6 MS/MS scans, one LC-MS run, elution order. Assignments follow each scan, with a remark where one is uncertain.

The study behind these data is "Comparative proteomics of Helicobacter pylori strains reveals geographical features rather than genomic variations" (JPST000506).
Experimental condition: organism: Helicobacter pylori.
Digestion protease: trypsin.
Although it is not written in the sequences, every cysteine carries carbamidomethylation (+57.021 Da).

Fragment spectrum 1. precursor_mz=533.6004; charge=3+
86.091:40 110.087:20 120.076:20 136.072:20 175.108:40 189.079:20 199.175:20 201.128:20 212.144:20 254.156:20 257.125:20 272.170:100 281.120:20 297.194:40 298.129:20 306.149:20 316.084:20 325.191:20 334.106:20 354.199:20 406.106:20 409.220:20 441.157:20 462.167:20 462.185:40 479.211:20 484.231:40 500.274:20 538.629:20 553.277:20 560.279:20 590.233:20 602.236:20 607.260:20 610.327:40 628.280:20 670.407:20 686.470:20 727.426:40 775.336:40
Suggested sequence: M[+15.9949]WQQQGPGGIIDPR - 90%
Modifications: oxidation on M1
Elemental formula: C69H107N21O21S
Species: Helicobacter pylori
Peaks accounted for:
  272.170 y2
  462.185 b3
  500.274 y4
  590.233 b4

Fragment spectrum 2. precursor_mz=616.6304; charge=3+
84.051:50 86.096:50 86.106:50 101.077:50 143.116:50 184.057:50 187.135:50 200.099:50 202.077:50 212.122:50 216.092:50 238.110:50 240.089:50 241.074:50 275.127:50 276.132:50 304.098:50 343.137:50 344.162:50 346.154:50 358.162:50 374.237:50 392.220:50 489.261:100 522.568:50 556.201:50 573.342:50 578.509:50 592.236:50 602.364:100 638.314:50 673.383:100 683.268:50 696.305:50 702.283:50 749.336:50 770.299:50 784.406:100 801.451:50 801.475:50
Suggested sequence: [-17.0265]-QTASNTDSSTAQAIDNLK - 60%; or anything else - 40%
Peaks accounted for:
  489.261 y4
  673.383 y6
  784.406 y7-NH3
  86.096 immonium L/I
  374.237 y3
  392.220 y7-H2O²⁺
  683.268 b7-H2O
  770.299 b8-H2O
  801.451 y7

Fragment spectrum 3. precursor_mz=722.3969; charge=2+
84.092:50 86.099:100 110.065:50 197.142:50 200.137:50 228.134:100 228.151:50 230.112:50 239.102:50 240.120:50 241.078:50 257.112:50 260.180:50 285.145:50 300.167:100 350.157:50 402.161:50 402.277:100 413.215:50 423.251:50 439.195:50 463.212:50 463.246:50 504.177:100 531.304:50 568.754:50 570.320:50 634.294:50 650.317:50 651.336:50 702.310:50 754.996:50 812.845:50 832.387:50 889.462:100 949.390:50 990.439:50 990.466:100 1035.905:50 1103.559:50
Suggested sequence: GGIILTNDEEIAAK - 45%; or GGLILTNDEEIAAK - 45%
The I/L forms fit the peaks equally well.
Peaks accounted for (first sequence):
  86.099 immonium L/I
  228.134 b3
  402.277 y4
  990.466 y9
  200.137 a3
  531.304 y5
  1103.559 y10

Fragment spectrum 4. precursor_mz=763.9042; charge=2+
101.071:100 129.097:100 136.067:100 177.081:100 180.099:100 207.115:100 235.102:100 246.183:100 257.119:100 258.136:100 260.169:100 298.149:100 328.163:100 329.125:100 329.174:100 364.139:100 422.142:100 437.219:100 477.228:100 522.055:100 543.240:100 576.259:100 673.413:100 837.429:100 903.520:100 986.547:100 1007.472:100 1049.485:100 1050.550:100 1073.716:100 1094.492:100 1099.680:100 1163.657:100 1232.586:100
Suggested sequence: YAEIM[+15.9949]TESLNIVK - 90%
Modifications: oxidation on M5
Elemental formula: C67H111N15O23S
Species: Helicobacter pylori
Peaks accounted for:
  207.115 a2
  246.183 y2
  477.228 b4
  673.413 y6
  903.520 y8
  1050.550 y9
  1163.657 y10

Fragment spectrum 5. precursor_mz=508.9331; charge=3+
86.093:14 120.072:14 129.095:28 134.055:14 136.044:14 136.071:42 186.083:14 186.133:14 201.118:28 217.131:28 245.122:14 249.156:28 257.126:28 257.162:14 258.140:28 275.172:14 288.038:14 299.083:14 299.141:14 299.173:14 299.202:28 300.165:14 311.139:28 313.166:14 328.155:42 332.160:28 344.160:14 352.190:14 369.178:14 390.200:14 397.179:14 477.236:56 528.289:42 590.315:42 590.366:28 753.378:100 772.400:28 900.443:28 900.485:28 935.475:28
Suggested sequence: AANAISPFYLSDQK - 99%
Modifications: none
Elemental formula: C69H105N17O22
Peaks accounted for:
  753.378 y6
  477.236 y4
  590.315 y5
  257.126 b3
  258.140 y2-NH3
  311.139 b4-NH3
  332.160 SPF internal
  772.400 b8
  900.443 y7
  935.475 b9
  257.162 y2-H2O
  275.172 y2
  299.173 NAI internal
  390.200 y3

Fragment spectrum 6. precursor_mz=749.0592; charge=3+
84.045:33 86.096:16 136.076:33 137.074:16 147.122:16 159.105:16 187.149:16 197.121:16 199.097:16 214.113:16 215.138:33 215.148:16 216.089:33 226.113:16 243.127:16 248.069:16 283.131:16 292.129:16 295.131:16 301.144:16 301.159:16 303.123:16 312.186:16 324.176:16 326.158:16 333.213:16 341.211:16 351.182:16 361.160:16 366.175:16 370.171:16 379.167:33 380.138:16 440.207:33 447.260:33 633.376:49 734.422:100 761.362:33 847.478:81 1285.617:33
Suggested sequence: EITNYQTGYTNIITSVNSVK - 60%; or anything else - 40%
Peaks accounted for:
  847.478 y8
  84.045 immonium E-H2O
  136.076 immonium Y
  215.138 a2
  440.207 b4-H2O
  447.260 y4
  86.096 immonium L/I
  333.213 y3